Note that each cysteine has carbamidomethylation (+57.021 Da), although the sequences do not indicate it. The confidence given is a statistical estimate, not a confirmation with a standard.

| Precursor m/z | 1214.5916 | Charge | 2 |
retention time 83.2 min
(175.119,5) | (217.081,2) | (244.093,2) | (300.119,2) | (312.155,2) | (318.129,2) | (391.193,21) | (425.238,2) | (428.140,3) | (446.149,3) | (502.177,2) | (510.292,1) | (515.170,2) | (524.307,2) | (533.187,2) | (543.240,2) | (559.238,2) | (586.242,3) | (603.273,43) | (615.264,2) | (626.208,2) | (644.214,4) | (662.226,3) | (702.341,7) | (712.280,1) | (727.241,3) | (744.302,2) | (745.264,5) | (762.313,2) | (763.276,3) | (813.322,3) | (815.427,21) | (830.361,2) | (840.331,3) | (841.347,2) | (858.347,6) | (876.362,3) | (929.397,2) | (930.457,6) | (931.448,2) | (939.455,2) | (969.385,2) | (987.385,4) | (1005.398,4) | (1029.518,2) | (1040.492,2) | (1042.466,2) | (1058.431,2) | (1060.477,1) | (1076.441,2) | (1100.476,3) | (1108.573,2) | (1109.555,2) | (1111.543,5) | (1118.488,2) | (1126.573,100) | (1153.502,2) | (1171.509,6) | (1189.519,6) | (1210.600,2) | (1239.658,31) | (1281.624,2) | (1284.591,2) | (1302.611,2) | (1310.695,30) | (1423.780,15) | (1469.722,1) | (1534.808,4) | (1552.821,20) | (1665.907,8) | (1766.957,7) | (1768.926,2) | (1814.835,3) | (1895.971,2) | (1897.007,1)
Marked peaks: y1 (175.119), y3 (391.193), y5 (603.273), y6 (702.341), y7 (815.427), y8 (930.457), y9 (1029.518), y10 (1126.573), y11 (1239.658), y12 (1310.695), y13 (1423.780), y14 (1552.821), y15 (1665.907), y16 (1766.957), b3 (244.093), b5 (446.149), b6 (533.187), b7 (662.226), b8 (763.276), b9 (876.362), b10 (1005.398), b11 (1118.488), b12 (1189.519), b13 (1302.611), y5-NH3 (586.242), y10-H2O (1108.573), y10-NH3 (1109.555), y14-H2O (1534.808), b5-H2O (428.140), b6-H2O (515.170), b7-H2O (644.214), b8-H2O (745.264), b9-H2O (858.347), b10-H2O (987.385), b11-H2O (1100.476), b12-H2O (1171.509), b13-H2O (1284.591), internal ES (217.081), internal PDS (300.119), internal PVD (312.155), internal SET (318.129), internal LPVD (425.238), internal PVDLV (524.307)
Candidate: GGESDSETIELALPVDLVPDSER (0.99)
Calculated monoisotopic mass: 2427.1653 Da | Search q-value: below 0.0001 | Source protein: Alpha-2-macroglobulin (DPMN_107739, A0A9D4K7I7) | Location: 1068-1090 | Organism: Dreissena polymorpha | Order taken from the database: G1-E3, S4-D5, P19-D20, S21-E22

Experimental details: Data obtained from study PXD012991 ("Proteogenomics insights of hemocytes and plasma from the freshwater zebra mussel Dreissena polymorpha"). Species of origin: Dreissena polymorpha. For digestion, trypsin was used. The spectra were recorded on Q Exactive.